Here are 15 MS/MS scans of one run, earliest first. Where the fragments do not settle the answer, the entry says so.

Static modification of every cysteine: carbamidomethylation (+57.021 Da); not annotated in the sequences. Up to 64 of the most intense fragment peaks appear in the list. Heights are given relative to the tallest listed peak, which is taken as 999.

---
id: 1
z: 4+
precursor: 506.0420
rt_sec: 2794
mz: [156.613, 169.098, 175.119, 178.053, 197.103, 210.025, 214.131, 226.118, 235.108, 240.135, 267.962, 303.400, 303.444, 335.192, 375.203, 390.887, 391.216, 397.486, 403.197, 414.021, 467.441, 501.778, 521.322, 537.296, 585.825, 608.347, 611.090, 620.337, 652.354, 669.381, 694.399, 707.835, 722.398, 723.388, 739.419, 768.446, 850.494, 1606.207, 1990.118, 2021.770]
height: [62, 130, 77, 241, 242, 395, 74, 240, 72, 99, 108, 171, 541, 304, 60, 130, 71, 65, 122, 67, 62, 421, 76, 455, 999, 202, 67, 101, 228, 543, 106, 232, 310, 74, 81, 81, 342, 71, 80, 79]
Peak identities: 169.098 internal PA; 175.119 y1; 197.103 b2-NH3; 214.131 b2; 235.108 internal AY; 240.135 internal PAA; 335.192 y6²⁺; 390.887 y11³⁺; 391.216 b4-NH3; 403.197 internal PAAY; 501.778 y9²⁺; 521.322 b5; 537.296 y10²⁺; 585.825 y11²⁺; 608.347 b6; 652.354 y6-NH3; 669.381 y6; 694.399 a7; 722.398 b7; 768.446 y7; 850.494 b8
Suggested sequence: GRPPLSNKPAAYVPSGRPR as its M+1 isotope 90%

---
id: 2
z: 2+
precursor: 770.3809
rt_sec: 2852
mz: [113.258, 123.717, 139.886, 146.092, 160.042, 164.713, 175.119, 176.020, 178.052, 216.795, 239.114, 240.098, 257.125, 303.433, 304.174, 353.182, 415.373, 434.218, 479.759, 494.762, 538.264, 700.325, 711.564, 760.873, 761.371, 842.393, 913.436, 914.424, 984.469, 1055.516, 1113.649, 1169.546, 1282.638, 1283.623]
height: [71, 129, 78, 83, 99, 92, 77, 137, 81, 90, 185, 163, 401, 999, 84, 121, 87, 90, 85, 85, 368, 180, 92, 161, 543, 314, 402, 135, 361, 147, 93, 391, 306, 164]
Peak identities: 175.119 y1; 239.114 b2-H2O; 240.098 b2-NH3; 257.125 b2; 353.182 b3-NH3; 434.218 y3; 538.264 b5-NH3; 700.325 y5; 760.873 prec-H2O²⁺; 761.371 prec-NH3²⁺; 842.393 y7; 913.436 y8; 984.469 y9; 1055.516 y10; 1169.546 y11; 1282.638 y12
Suggested sequence: QQLNAAAAAHEMQR as its M+1 isotope 99%

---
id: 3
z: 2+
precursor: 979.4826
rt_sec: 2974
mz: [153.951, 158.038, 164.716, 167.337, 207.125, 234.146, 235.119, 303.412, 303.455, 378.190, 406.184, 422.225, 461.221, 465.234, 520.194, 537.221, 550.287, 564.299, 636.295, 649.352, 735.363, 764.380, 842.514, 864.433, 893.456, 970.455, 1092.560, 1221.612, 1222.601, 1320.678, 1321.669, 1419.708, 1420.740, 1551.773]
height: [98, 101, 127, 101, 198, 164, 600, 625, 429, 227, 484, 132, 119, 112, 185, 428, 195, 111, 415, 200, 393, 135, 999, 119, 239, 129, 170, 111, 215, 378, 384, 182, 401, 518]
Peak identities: 234.146 y2; 378.190 a4; 406.184 b4; 422.225 y4; 520.194 b5-NH3; 537.221 b5; 550.287 y5; 564.299 internal PHMVV; 636.295 b6; 649.352 y6; 735.363 b7; 764.380 y7; 1092.560 y10; 1221.612 y11; 1320.678 y12
Suggested sequence: GNPHMVVETQVDVQSTSK as its M+2 isotope 98%

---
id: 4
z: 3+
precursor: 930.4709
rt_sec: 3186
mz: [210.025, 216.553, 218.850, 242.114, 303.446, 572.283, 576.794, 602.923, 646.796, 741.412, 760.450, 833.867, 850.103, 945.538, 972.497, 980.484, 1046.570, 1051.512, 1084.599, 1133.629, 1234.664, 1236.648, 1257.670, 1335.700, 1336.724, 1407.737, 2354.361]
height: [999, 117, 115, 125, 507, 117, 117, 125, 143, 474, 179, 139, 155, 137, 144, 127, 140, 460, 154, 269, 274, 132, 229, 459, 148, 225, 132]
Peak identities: 760.450 y7; 945.538 y9; 980.484 b11; 1046.570 y10; 1051.512 b12; 1133.629 y11; 1234.664 y12; 1335.700 y13
Suggested sequence: APAPTAGLDDAATGTAATTSTNATGDKIVK as its M+2 isotope 90%

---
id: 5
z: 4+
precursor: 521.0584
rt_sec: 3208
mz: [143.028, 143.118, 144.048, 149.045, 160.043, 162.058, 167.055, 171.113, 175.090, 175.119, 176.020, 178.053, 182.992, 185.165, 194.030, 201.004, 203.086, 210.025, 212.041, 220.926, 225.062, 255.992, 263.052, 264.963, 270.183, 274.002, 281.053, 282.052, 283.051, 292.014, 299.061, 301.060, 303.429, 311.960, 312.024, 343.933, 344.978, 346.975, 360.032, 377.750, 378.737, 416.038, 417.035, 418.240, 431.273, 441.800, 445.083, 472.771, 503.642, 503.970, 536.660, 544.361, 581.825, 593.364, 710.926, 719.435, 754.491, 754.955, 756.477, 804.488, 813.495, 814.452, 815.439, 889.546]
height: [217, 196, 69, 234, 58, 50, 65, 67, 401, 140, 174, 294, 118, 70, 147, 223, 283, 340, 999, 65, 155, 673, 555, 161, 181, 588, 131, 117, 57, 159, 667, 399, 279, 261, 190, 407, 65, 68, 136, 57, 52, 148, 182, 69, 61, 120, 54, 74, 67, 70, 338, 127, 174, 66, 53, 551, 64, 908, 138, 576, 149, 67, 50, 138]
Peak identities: 175.090 a2; 175.119 y1; 203.086 b2; 270.183 internal VGI; 377.750 y7²⁺; 431.273 y4; 441.800 y8²⁺; 503.642 y15³⁺; 536.660 y16³⁺; 544.361 y5; 593.364 y18³⁺; 710.926 y14-NH3²⁺; 719.435 y14²⁺; 754.491 y7; 754.955 y15²⁺; 804.488 y16²⁺; 889.546 y18²⁺
Suggested sequence: AMVGIVAGGGRIDKPILKAGR as its M+2 isotope 90%

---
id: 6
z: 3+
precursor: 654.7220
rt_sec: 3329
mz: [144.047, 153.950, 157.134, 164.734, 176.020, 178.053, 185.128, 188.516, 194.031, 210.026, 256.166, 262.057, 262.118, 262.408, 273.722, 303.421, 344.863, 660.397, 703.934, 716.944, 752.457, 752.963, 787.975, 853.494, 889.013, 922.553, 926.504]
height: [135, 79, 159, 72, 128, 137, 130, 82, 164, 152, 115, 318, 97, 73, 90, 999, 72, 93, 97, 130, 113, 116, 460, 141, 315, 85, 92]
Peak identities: 157.134 a2; 185.128 b2; 256.166 b3; 660.397 y12²⁺; 716.944 y13²⁺; 752.457 y14²⁺; 752.963 y14²⁺ iso1; 787.975 y15²⁺; 853.494 y16²⁺; 889.013 y17²⁺
Suggested sequence: LAAMAAINKRPLATPPGLR as its M+1 isotope 90%

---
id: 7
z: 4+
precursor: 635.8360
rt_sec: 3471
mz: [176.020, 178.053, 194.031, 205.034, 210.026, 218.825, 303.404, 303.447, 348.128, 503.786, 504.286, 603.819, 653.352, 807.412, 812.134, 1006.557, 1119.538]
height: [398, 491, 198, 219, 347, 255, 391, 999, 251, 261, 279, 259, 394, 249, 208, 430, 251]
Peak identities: 503.786 y8²⁺; 504.286 y8²⁺ iso1; 603.819 y10²⁺; 653.352 y11²⁺; 1006.557 y8; 1119.538 b11
Suggested sequence: TAAFKASEPSEIVEAPHSFIIHR as its M+3 isotope 60%

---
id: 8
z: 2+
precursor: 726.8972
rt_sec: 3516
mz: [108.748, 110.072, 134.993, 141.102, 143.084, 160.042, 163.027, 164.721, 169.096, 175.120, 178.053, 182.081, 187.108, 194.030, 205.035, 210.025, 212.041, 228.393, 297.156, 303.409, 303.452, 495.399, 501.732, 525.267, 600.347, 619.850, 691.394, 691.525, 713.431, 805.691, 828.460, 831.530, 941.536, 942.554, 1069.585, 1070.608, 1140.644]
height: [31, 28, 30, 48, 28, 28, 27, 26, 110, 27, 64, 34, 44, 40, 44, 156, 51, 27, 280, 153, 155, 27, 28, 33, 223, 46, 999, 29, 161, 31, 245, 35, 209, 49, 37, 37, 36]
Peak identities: 175.120 y1; 187.108 a2; 297.156 internal PAQ; 525.267 internal PAQID; 600.347 y5; 713.431 y6; 828.460 y7; 941.536 y8; 1069.585 y9; 1140.644 y10
Suggested sequence: DVPAQIDLPVTQR as its M+1 isotope 99%

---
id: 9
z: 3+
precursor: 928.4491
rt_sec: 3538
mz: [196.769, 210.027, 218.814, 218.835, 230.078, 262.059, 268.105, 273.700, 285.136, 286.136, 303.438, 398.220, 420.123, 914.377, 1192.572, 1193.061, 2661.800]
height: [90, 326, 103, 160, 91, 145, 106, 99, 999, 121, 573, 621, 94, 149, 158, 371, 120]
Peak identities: 285.136 b2; 398.220 b3; 1192.572 y21²⁺
Suggested sequence: FHIPAVESADEDPVEKFHQNVMNK as its M+2 isotope 45% or FHIPAVESADEDPVEKFHQNVMN[+0.9840]K as its M+1 isotope 5% or FHIPAVESADEDPVEKFHQN[+0.9840]VMNK as its M+1 isotope 5%

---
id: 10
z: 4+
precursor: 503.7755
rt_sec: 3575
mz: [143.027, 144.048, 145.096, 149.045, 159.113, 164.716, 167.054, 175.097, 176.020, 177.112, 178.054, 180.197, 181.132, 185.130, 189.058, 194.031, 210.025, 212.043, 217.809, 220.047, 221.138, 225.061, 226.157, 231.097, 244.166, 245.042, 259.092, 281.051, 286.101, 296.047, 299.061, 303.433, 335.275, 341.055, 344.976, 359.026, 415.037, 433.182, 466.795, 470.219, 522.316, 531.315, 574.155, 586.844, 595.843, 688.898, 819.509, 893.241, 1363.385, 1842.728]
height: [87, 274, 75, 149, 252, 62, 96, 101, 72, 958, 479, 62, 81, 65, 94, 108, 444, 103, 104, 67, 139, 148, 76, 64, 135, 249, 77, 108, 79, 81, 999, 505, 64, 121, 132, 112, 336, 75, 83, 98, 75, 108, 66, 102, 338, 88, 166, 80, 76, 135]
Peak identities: 185.130 b2; 226.157 y2-H2O; 244.166 y2; 466.795 y8²⁺; 470.219 b5-H2O; 522.316 y9-H2O²⁺; 531.315 y9²⁺; 586.844 y10-H2O²⁺; 595.843 y10²⁺; 688.898 y12²⁺; 819.509 y7
Suggested sequence: LASDTFSVEELATFKKPK as its M+1 isotope 90%

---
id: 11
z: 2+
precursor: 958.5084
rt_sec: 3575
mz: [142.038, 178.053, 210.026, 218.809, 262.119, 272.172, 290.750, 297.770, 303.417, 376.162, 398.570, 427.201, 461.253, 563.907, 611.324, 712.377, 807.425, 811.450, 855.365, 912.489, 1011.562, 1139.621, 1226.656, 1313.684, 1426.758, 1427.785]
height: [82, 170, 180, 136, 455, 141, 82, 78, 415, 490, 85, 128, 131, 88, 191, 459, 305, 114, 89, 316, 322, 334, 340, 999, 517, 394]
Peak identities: 262.119 b2; 272.172 y2; 376.162 b3; 611.324 y6; 712.377 y7; 811.450 y8; 912.489 y9; 1011.562 y10; 1139.621 y12; 1226.656 y13; 1313.684 y14; 1426.758 y15
Suggested sequence: FNNLLSSGAVTVTGPGQPR as its M+1 isotope 99%

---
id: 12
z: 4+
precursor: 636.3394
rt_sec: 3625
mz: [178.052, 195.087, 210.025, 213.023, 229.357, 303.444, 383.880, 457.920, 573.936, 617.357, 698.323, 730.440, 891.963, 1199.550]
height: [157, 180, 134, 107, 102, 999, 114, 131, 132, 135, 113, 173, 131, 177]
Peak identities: 195.087 b2; 617.357 y5; 730.440 y6; 1199.550 b11
Suggested sequence: GHGTFVEDENIKASVAGVIEKVNK as its M+1 isotope 60%

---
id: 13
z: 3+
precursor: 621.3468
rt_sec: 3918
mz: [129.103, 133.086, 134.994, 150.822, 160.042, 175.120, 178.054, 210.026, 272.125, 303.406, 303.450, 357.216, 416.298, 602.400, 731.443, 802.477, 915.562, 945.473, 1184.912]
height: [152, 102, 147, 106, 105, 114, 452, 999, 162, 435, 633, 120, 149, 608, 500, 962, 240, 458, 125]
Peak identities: 129.103 a2; 175.120 y1; 272.125 b3; 357.216 y6-H2O²⁺; 416.298 y3; 602.400 y5; 731.443 y6; 802.477 y7; 915.562 y8; 945.473 b9
Suggested sequence: VGDVKDPFSIAESVLKR as its M+2 isotope 90%

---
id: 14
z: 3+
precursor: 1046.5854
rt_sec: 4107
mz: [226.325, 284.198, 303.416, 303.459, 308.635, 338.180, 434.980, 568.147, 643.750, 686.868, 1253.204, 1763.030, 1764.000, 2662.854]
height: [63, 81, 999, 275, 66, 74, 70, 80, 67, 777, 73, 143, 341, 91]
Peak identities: 284.198 b3; 338.180 y2; 686.868 y12²⁺; 1763.030 b16
Suggested sequence: LVAIVDVIDQNRVLVDGPLTGVPRQEYR as its M+3 isotope 55%

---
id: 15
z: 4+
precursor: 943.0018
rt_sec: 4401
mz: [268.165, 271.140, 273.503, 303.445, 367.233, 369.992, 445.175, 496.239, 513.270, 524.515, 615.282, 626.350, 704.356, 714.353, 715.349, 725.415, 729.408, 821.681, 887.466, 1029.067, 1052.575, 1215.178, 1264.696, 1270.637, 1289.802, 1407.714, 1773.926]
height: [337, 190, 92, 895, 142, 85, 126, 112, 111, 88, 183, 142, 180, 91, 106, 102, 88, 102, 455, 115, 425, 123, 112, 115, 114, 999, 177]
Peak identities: 268.165 internal VPA; 271.140 b3; 367.233 internal VPAV; 445.175 internal PSME; 496.239 b5-NH3; 513.270 b5; 615.282 internal PSMEAV; 626.350 b6; 704.356 y12²⁺; 725.415 b7; 887.466 y16²⁺; 1052.575 y9; 1264.696 y23²⁺; 1407.714 y12; 1773.926 y16
Suggested sequence: GNVLEIVPSMEAVVELTNVPAVVPEEPPEDKNKPK as its M+1 isotope 60%

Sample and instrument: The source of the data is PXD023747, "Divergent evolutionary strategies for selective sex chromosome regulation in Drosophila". The sample originates from Drosophila virilis. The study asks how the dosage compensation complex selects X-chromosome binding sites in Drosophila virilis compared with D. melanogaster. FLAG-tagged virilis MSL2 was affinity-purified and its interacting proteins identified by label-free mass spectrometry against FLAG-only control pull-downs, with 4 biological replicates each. FLAG pull-down; on-bead trypsin digestion, reduction, alkylation, desalting; Ultimate 3000 nanoLC, 15 cm ReproSil C18-AQ column, 50-min acetonitrile gradient; Q Exactive HF, data-dependent top-10 acquisition, label-free. Experimental condition: treatment: FLAG-only control pull-down; extract: anti-FLAG affinity purification, on-bead tryptic digest. Digestion protease: trypsin. Precursors were fragmented using HCD; instrument: Q Exactive HF.